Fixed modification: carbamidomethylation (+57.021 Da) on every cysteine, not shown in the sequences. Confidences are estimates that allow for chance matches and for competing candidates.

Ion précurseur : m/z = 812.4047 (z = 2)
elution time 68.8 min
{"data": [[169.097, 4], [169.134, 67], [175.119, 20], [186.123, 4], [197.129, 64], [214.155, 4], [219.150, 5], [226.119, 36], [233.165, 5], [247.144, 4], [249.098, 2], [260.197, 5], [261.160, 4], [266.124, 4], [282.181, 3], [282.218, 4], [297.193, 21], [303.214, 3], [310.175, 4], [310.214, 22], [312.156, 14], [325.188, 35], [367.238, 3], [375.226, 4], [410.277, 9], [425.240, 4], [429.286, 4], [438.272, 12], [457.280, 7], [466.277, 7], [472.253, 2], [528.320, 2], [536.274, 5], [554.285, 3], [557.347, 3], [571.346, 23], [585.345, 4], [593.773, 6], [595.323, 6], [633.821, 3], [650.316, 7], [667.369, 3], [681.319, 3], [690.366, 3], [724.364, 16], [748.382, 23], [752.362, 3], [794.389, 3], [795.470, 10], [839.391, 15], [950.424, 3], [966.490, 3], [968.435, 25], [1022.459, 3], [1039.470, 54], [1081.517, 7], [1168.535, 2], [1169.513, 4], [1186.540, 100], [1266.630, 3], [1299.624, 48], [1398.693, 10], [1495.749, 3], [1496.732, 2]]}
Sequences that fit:
1) GAPVIFAEDEEYKR - 99%
Mods: none
Formula: C73H110N18O24
Calculated monoisotopic mass: 1622.7940 Da
Intensity explained: 82%
Backbone bonds with an ion: 12 of 13
Order not shown by the fragments: G1-A2
Ions assigned: 175.119 = y1 | 303.214 = y2 | 466.277 = y3 | 595.323 = y4 | 724.364 = y5 | 839.391 = y6 | 968.435 = y7 | 1039.470 = y8 | 1186.540 = y9 | 593.773 = y9^2 | 1299.624 = y10 | 650.316 = y10^2 | 1398.693 = y11 | 1495.749 = y12 | 748.382 = y12^2 | 226.119 = b3 | 325.188 = b4 | 438.272 = b5 | 585.345 = b6 | 950.424 = y7-H2O | 1168.535 = y9-H2O | 1169.513 = y9-NH3 | 297.193 = a4 | 410.277 = a5 | 557.347 = a6 | 169.097 = AP internal | 169.134 = PV-CO internal | 197.129 = PV internal | 233.165 = IF-CO internal | 261.160 = IF internal | 310.214 = PVI internal | 457.280 = PVIF internal | 528.320 = PVIFA internal

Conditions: The sample was obtained from Bombyx mori. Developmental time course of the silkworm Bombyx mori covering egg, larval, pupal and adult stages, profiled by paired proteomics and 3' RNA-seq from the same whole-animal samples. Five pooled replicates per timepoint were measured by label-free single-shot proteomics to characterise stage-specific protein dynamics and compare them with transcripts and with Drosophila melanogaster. Sample details: material: whole animal; time: egg, freshly laid (white); stage: egg. Proteins were cut into peptides with trypsin. These are HCD spectra acquired on Orbitrap Exploris 480.